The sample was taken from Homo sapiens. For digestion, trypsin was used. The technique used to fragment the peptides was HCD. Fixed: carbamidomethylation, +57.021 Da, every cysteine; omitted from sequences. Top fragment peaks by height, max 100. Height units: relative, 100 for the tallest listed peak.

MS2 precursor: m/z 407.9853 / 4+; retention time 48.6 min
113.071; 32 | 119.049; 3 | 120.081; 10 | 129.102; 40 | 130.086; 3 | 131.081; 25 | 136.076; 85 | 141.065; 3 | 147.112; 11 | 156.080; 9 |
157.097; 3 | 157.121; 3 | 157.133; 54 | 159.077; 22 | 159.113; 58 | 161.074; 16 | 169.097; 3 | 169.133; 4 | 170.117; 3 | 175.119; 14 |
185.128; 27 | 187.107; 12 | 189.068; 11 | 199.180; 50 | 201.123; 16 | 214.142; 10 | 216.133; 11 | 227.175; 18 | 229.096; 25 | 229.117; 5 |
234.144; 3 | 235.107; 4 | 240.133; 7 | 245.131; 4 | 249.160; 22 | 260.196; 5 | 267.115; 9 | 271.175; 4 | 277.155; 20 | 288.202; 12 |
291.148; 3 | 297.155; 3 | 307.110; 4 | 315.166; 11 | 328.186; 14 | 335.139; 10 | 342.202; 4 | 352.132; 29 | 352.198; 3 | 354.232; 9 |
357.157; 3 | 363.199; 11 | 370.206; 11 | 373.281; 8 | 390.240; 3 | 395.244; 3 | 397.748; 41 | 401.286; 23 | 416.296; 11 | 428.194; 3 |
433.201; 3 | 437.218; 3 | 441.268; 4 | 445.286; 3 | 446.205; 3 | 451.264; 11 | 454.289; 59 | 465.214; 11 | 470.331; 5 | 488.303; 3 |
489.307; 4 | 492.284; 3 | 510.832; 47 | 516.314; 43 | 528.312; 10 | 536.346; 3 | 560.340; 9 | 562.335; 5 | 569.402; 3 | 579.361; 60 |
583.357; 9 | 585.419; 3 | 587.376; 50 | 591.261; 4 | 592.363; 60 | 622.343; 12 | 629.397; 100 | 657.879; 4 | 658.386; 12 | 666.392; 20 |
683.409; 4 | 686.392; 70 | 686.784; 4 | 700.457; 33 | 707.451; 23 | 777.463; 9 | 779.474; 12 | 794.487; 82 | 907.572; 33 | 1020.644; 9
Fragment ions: {"147.112": "y1", "416.296": "y3", "579.361": "y4", "707.451": "y5", "354.232": "y5(2+)", "794.487": "y6", "397.748": "y6(2+)", "907.572": "y7", "454.289": "y7(2+)", "1020.644": "y8", "510.832": "y8(2+)", "592.363": "y9(2+)", "395.244": "y9(3+)", "657.879": "y10(2+)", "686.392": "y11(2+)", "159.077": "b2", "315.166": "b4", "446.205": "b5", "129.102": "y1-18", "130.086": "y1-17", "562.335": "y4-17", "777.463": "y6-17", "445.286": "y7-18(2+)", "583.357": "y9-18(2+)", "141.065": "b2-18", "240.133": "b3-18", "297.155": "b4-18", "428.194": "b5-18", "591.261": "b6-18", "131.081": "a2", "157.097": "int. VG", "159.113": "int. SV-28", "161.074": "int. GM-28", "169.097": "int. SV-18", "187.107": "int. SV", "189.068": "int. GM", "199.180": "int. LI-28", "201.123": "int. IS", "216.133": "int. SK", "227.175": "int. LI", "249.160": "int. YL-28", "277.155": "int. YL", "352.132": "int. GMY", "390.240": "int. YLI", "465.214": "int. GMYL", "492.284": "int. ISKY", "136.076": "immonium Y"}
Candidate: ASVGMYLISKYIRK (near certain)
Modifications: none | Elemental formula: C75H125N19O19S | Theoretical neutral mass: 1627.9120 Da | Share of listed intensity explained: 60% | Protein: Asparagine synthetase [glutamine-hydrolyzing] (ASNS, P08243) | Residues: 341-354 | Protein's organism: Homo sapiens | Precursor neutral mass: 1627.912 Da